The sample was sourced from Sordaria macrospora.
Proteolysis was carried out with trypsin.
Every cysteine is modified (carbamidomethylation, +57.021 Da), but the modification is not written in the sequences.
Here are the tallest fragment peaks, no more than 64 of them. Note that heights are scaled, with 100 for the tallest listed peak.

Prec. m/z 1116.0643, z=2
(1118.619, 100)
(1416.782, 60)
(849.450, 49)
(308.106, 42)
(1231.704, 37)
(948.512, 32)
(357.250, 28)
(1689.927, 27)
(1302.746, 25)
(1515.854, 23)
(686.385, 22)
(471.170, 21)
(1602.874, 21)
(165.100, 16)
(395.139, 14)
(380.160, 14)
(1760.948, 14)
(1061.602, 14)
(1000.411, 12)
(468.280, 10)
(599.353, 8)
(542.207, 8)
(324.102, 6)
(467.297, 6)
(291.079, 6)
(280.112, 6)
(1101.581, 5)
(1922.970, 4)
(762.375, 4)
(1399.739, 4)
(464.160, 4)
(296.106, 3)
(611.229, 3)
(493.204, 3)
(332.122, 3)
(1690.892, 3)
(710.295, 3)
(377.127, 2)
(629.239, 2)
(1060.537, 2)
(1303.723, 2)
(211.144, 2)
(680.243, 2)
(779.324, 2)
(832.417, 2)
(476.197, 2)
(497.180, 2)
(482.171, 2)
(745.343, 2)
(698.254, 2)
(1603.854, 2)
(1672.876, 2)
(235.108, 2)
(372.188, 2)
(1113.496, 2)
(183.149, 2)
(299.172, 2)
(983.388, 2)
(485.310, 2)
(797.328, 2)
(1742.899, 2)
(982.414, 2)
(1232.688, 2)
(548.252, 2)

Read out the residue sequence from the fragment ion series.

The uncharged mass of the precursor at m/z 1116.0643 (2+) is 2230.114 Da.

y ladder (C-terminus first), start = water + proton (19.018):
y(n) 357.250: +338.232 = a gap, not read here
y(n) 485.310: +128.060 = Q
y(n) 599.353: +114.043 = N
y(n) 686.385: +87.032 = S
y(n) 849.450: +163.065 = Y
y(n) 948.512: +99.062 = V
y(n) 1061.602: +113.090 = L/I
y(n) 1118.619: +57.017 = G
y(n) 1231.704: +113.085 = L/I
y(n) 1302.746: +71.042 = A
y(n) 1416.782: +114.036 = N
y(n) 1515.854: +99.072 = V
y(n) 1602.874: +87.020 = S
y(n) 1760.948: +158.074 = a gap that fits A + S, or G + T (order open)
MH+ exceeds the last y ion by 470.17, corresponding to a gap, not read here

b series read N-terminus first; origin at a proton (1.007):
b2 308.106: +307.099 = a gap that fits C(+57.02) + F (order open)
b3 471.170: +163.064 = Y
b4 542.207: +71.037 = A
b5 629.239: +87.032 = S
b(n) 1000.411: +371.172 = a gap, not read here
b(n) 1113.496: +113.085 = L/I

Partial sequence: {307.099}YASSVNALGLVYSNQ{338.232}. Any L could be I.

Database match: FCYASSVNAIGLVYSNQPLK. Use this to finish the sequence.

307.099 Da is FC(+57.02), whose residues add up to 307.099.
338.232 Da is PLK, whose residues add up to 338.232.
Its calculated mass is 2230.109 Da, and the precursor gives 2230.114.

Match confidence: firm, 99%
Assigned peaks: 183.15 is internal PL-CO, 211.14 is internal PL, 235.11 is internal YA, 280.11 is a2, 296.11 is internal CY-CO, 299.17 is internal NAI, 308.11 is b2, 324.10 is internal CY, 357.25 is y3, 372.19 is internal SVNA, 395.14 is internal CYA, 467.30 is y4-H2O, 468.28 is y4-NH3, 471.17 is b3, 482.17 is internal CYAS, 485.31 is y4, 493.20 is internal YSNQ, 542.21 is b4, 599.35 is y5, 611.23 is b5-H2O, 629.24 is b5, 686.39 is y6, 698.25 is b6-H2O, 797.33 is b7-H2O, 832.42 is y7-NH3, 849.45 is y7, 948.51 is y8, 982.41 is b9-H2O, 983.39 is b9-NH3, 1000.41 is b9, 1061.60 is y9, 1101.58 is y10-NH3, 1113.50 is b10, 1118.62 is y10, 1231.70 is y11, 1302.75 is y12, 1399.74 is y13-NH3, 1416.78 is y13, 1515.85 is y14, 1602.87 is y15, 1672.88 is y16-NH3, 1689.93 is y16, 1760.95 is y17